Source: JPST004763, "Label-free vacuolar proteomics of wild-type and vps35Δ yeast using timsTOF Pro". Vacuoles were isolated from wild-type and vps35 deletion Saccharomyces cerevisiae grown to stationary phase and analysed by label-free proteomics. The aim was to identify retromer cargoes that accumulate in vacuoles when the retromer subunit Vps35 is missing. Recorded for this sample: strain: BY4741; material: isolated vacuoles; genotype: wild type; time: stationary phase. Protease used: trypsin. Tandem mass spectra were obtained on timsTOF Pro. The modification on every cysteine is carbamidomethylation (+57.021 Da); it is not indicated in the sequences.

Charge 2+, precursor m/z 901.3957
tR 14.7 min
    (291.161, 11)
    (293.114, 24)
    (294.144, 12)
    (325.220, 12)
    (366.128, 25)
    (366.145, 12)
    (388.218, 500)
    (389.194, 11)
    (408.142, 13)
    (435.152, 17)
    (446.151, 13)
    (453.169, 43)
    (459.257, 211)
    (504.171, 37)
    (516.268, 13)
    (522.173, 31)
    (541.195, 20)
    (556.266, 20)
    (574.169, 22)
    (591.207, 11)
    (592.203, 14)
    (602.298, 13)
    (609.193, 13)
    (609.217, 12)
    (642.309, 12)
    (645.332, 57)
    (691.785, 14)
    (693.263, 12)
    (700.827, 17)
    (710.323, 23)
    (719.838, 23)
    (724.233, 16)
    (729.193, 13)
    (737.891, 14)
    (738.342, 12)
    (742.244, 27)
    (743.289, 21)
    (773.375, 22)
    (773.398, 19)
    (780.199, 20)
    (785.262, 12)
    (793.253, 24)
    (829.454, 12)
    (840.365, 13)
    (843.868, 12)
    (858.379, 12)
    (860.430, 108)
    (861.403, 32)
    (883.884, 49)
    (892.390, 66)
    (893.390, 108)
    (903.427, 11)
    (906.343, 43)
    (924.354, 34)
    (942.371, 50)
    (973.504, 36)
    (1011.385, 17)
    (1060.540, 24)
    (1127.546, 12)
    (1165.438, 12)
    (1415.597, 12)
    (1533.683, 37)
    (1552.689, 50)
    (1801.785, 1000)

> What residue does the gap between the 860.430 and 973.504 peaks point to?
Difference 113.074, in line with leucine or isoleucine (L/I) (residue mass 113.084).

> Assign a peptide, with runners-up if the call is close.
SYDSSSDSLSQWAPSGK
Confidence: 0.99
Not ruled out: n/a

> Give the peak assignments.
ion	m/z
y3	291.161
y4	388.218
y5	459.257
y6	645.332
y7	773.398
y8	860.430
y9	973.504
y10	1060.540
b3	366.128
b4	453.169
b7	742.244
b9	942.371
y14-NH3++	710.323
y15-H2O	1533.683
b4-H2O	435.152
b5-H2O	522.173
b6-H2O	609.217
b7-H2O	724.233
b9-H2O	924.354
b10-H2O	1011.385
p-H2O++	892.390
p	1801.785

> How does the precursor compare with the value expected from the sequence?
We calculate m/z 901.3974, so the error is -1.9 ppm.

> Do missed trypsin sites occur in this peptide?
It has none.

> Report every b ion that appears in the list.
b3, b4, b7 and b9.